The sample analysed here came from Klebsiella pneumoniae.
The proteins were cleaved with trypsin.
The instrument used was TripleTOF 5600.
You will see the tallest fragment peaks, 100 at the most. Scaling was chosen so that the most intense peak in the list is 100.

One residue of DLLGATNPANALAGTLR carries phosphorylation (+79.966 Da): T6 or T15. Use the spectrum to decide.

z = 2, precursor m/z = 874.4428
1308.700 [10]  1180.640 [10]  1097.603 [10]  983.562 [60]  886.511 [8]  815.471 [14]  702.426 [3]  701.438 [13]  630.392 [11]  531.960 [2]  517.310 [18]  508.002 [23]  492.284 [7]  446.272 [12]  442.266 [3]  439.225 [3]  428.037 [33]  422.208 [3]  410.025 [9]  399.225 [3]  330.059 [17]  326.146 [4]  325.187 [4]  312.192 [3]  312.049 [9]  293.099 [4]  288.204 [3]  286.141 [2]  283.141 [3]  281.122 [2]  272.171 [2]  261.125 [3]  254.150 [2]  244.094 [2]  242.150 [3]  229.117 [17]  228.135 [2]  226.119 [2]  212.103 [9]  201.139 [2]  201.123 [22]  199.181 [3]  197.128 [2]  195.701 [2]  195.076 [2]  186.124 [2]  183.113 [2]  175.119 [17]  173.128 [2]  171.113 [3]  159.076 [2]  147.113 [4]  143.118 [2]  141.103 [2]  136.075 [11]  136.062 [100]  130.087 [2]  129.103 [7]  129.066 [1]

What is seen for y5 at 517.310, y8 at 815.471 and y10 at 983.562 fits T6 and does not fit T15. The peptide is DLLGAT[+79.9663]NPANALAGTLR, with the modification on T6.

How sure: 99%
Annotation: 175.12 y1 | 288.20 y2 | 446.27 y4 | 517.31 y5 | 630.39 y6 | 701.44 y7 | 815.47 y8 | 886.51 y9 | 983.56 y10 | 492.28 y10^2+ | 1097.60 y11 | 229.12 b2 | 399.23 b4 | 1180.64 y12-98 | 1308.70 y14-98 | 201.12 a2 | 129.07 internal GA | 143.12 internal LG-28 | 159.08 internal GT | 171.11 internal LG | 212.10 internal NP | 242.15 internal LGA | 283.14 internal NPA